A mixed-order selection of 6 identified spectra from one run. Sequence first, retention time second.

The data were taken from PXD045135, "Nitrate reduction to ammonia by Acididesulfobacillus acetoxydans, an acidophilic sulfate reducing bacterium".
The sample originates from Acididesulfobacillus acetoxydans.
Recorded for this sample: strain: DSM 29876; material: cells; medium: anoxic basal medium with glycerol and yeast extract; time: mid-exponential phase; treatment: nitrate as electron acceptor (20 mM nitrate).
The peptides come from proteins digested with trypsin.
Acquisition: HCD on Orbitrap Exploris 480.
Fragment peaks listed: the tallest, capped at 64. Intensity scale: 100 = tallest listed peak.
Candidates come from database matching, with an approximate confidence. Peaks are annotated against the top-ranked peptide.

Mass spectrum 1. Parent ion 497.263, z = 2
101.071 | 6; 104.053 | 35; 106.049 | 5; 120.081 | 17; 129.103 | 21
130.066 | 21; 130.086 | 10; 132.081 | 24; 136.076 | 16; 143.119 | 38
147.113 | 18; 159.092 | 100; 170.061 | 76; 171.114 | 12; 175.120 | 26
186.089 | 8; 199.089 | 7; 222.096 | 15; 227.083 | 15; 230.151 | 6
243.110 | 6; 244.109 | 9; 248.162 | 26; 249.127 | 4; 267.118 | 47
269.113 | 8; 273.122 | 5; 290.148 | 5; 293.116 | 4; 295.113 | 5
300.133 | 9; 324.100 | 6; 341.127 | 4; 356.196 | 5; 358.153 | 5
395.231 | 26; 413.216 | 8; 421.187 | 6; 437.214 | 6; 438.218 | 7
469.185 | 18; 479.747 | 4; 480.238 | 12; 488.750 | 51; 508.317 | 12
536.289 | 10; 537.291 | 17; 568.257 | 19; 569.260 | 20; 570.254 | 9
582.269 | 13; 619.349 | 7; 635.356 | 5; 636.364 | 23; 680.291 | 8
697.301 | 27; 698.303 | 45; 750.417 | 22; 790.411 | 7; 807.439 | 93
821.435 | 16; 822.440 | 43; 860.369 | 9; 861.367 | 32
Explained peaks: 101.071 Imm-Q | 120.081 Imm-F | 129.103 y1-H2O | 130.086 y1-NH3 | 147.113 y1 | 159.092 Imm-W | 230.151 y2-H2O | 244.109 b2 | 248.162 y2 | 300.133 internal-GNQ | 341.127 b3-NH3 | 358.153 b3 | 395.231 y3 | 413.216 internal-GNQL | 469.185 b4-NH3 | 488.750 precursor-NH3 2+ | 508.317 y4 | 582.269 b5-NH3 | 619.349 y5-NH3 | 750.417 y6 | 790.411 y7-NH3 | 807.439 y7
Candidate: WGNQLFTK
Confidence in the match: 0.99
Probable second peptide in the scan: GIGQVVFDR/2 at m/z 495.78, with 171.114 b2 | 175.120 y1 | 290.148 y2 | 356.196 b4 | 437.214 y3 | 536.289 y4 | 635.356 y5
tR = 23.2 min

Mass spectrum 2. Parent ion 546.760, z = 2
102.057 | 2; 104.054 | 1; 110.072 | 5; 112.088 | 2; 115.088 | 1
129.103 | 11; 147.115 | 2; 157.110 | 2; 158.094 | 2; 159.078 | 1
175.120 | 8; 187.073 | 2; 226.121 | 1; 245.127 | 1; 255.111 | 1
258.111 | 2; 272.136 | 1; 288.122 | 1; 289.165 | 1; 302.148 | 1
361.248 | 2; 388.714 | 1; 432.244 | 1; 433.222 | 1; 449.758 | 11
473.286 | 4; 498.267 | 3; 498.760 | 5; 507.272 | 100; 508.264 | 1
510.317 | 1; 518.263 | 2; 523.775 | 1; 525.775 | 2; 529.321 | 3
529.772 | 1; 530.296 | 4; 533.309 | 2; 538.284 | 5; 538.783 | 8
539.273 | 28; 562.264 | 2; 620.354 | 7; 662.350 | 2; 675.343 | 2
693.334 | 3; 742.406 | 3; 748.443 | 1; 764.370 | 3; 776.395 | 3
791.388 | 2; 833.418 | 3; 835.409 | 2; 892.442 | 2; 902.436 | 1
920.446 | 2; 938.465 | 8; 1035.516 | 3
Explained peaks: 102.057 Imm-E | 112.088 Imm-R-NH3 | 157.110 y1-H2O | 158.094 y1-NH3 | 159.078 a2 | 175.120 y1 | 187.073 b2 | 258.111 b3 | 507.272 y5 | 693.334 y7 | 764.370 y8 | 835.409 y9
Candidate: GEAAAGEAGFGR
Confidence in the match: 0.98
tR = 11.0 min

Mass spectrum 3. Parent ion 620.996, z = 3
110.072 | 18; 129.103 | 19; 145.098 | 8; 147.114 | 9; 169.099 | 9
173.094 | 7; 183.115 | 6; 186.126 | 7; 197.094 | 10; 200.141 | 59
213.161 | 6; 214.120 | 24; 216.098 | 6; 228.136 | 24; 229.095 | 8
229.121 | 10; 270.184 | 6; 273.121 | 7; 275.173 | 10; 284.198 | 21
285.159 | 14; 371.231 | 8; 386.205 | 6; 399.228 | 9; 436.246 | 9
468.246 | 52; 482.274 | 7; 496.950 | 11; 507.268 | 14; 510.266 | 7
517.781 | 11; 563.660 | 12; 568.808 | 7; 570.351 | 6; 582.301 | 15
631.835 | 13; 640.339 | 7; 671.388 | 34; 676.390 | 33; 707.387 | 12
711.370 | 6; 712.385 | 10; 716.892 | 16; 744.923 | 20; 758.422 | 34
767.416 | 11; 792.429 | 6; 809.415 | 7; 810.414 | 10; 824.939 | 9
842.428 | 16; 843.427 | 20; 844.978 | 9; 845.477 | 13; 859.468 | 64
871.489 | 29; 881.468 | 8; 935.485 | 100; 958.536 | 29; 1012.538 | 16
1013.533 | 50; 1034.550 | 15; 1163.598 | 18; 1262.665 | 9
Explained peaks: 129.103 y1-H2O | 147.114 y1 | 186.126 a2 | 197.094 b2-NH3 | 200.141 y3-NH3 2+ | 214.120 b2 | 270.184 internal-GLV | 273.121 internal-NTG | 371.231 internal-TGLV | 386.205 internal-NTGL | 399.228 internal-GLVE | 436.246 y8-CH4SO 2+ | 468.246 y8 2+ | 517.781 y9 2+ | 582.301 y10 2+ | 631.835 y11 2+ | 707.387 y6 | 716.892 y13 2+ | 767.416 y14 2+ | 809.415 b8-H2O | 871.489 y8-CH4SO | 935.485 y8 | 1034.550 y9 | 1163.598 y10 | 1262.665 y11
Candidate: VNNTGLVEVPMGM[Oxidation]SLRK
Confidence in the match: 0.95
tR = 21.5 min

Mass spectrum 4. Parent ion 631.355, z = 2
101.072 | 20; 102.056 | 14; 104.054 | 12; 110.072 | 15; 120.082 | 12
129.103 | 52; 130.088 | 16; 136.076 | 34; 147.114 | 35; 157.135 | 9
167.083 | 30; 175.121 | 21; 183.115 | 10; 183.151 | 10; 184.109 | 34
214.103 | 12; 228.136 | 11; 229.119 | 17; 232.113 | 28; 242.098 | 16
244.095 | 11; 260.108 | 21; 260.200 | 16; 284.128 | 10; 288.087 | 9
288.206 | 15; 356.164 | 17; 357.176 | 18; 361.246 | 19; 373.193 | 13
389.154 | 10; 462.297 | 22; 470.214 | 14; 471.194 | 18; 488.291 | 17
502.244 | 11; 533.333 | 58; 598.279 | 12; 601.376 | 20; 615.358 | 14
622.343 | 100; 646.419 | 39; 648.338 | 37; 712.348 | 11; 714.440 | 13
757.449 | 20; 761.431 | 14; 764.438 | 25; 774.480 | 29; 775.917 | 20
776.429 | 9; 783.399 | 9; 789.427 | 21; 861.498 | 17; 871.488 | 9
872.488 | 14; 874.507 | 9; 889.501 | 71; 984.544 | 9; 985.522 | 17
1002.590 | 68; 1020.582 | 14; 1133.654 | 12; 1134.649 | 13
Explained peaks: 101.072 a1 | 104.054 Imm-M | 129.103 y1-H2O | 130.088 y1-NH3 | 147.114 y1 | 229.119 internal-LD | 232.113 a2 | 242.098 b2-H2O | 244.095 internal-DQ | 260.108 b2 | 260.200 y2 | 356.164 b3-NH3 | 357.176 internal-LDQ | 361.246 y3 | 373.193 b3 | 462.297 y4 | 470.214 b4-H2O | 471.194 b4-NH3 | 533.333 y5 | 622.343 precursor-H2O 2+ | 646.419 y6 | 757.449 y7-NH3 | 774.480 y7 | 871.488 y8-H2O | 872.488 y8-NH3 | 889.501 y8 | 1002.590 y9
Candidate: QMLDQIATTLK
Confidence in the match: 0.90
tR = 27.6 min

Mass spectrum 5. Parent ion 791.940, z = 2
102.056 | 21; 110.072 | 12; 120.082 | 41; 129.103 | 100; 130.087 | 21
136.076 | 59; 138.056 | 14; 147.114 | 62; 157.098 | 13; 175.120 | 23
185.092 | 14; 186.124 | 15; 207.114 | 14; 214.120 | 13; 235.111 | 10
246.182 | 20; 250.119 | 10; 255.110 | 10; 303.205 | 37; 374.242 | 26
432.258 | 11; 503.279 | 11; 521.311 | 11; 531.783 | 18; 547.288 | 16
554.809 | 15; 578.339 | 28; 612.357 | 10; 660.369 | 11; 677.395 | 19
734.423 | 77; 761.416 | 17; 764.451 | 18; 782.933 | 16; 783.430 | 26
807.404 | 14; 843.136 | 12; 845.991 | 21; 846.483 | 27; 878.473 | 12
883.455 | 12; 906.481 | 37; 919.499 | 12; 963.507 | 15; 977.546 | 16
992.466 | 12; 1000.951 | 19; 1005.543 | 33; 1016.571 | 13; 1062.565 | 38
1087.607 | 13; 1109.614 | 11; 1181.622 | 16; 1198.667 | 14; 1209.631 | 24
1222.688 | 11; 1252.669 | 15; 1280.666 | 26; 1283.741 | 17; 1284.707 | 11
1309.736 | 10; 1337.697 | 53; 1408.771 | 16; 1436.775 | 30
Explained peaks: 120.082 Imm-F | 129.103 y1-H2O | 130.087 y1-NH3 | 136.076 Imm-Y | 147.114 y1 | 157.098 internal-GV | 246.182 y2 | 255.110 b2-NH3 | 303.205 y3 | 374.242 y4 | 503.279 b9 2+ | 521.311 y5 | 531.783 b10 2+ | 578.339 y6 | 660.369 y7-NH3 | 677.395 y7 | 734.423 y14 2+ | 782.933 precursor-H2O 2+ | 783.430 precursor-NH3 2+ | 807.404 b7 | 878.473 a8 | 906.481 b8 | 977.546 a9 | 1005.543 b9 | 1062.565 b10 | 1181.622 y12-NH3 | 1198.667 y12 | 1209.631 b11 | 1252.669 a12 | 1280.666 b12 | 1337.697 b13 | 1408.771 a14 | 1436.775 b14
Candidate: DRLYTTGVVGFAGVK
Confidence in the match: 0.99
tR = 26.4 min

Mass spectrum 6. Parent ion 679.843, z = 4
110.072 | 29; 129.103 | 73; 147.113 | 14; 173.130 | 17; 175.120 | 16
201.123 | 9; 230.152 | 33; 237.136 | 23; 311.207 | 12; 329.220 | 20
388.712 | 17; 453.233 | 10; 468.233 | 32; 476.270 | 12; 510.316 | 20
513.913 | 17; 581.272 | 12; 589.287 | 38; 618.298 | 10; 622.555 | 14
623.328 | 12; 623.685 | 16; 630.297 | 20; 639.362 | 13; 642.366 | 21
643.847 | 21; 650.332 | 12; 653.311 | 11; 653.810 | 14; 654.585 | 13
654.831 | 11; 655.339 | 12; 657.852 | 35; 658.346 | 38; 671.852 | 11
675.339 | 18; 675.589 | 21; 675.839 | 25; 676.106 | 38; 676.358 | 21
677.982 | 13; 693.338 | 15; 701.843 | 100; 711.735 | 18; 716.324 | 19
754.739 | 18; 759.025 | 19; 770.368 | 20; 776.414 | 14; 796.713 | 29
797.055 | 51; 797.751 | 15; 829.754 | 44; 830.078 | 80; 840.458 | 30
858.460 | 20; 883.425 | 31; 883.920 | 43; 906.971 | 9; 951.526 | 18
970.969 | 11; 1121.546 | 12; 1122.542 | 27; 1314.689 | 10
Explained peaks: 110.072 Imm-H | 175.120 y1 | 230.152 b2 | 237.136 internal-HV | 311.207 b3-H2O | 329.220 b3 | 388.712 y6 2+ | 453.233 y7 2+ | 468.233 y12 3+ | 476.270 b8 2+ | 510.316 y4 | 513.913 y13 3+ | 589.287 y15 3+ | 622.555 y21 4+ | 639.362 y5 | 653.311 y11 2+ | 653.810 y11 2+ isotope | 654.585 y22 4+ | 654.831 y22 4+ isotope | 657.852 b11 2+ | 675.339 precursor-H2O 4+ | 675.589 precursor-NH3 4+ | 675.839 precursor-NH3 4+ isotope | 677.982 y17 3+ | 693.338 b18 3+ | 701.843 y12 2+ | 716.324 y18 3+ | 759.025 y19 3+ | 770.368 y13 2+ | 776.414 y6 | 796.713 y20 3+ | 797.055 y20 3+ isotope | 829.754 y21 3+ | 883.425 y15 2+ | 883.920 y15 2+ isotope | 951.526 b8 | 970.969 b17 2+ | 1314.689 b11
Candidate: TKVLKDHEPEHPAAEEEHEHVVR
Confidence in the match: 0.99
tR = 11.8 min